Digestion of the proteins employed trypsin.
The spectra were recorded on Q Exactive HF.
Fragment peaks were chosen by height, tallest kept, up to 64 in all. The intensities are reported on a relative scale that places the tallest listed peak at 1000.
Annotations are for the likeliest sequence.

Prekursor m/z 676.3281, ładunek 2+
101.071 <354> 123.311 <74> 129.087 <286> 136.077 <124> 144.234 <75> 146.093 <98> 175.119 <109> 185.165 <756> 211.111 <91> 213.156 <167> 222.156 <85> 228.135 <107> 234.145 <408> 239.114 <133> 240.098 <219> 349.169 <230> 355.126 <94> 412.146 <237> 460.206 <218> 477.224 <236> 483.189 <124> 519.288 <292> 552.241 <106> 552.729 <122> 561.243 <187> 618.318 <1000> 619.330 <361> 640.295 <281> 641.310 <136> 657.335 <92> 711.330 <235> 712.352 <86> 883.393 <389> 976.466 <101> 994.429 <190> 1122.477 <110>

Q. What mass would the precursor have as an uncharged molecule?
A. It is 1350.642 Da, since (m/z − 1.00728) × 2 gives that value.

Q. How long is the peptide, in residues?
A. The peptide is 12 residues long.

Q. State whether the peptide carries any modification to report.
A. None.

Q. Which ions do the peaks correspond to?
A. 101.071 = Imm-Q, 136.077 = Imm-Y, 185.165 = a2, 213.156 = b2, 228.135 = VQ internal, 234.145 = y2, 349.169 = y3, 460.206 = y4-NH3, 477.224 = y4, 561.243 = y10-H2O++, 640.295 = y5, 711.330 = y6, 712.352 = b7, 883.393 = y8, 994.429 = y9-NH3, 1122.477 = y10-NH3

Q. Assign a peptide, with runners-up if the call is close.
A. {"IVQQGDAYQDSK": "99%"}

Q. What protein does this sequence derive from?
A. serine-type D-Ala-D-Ala carboxypeptidase (dacC, A0A0H2ZQ17, Streptococcus pneumoniae), residues 298 to 309.

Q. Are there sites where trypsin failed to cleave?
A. No, none.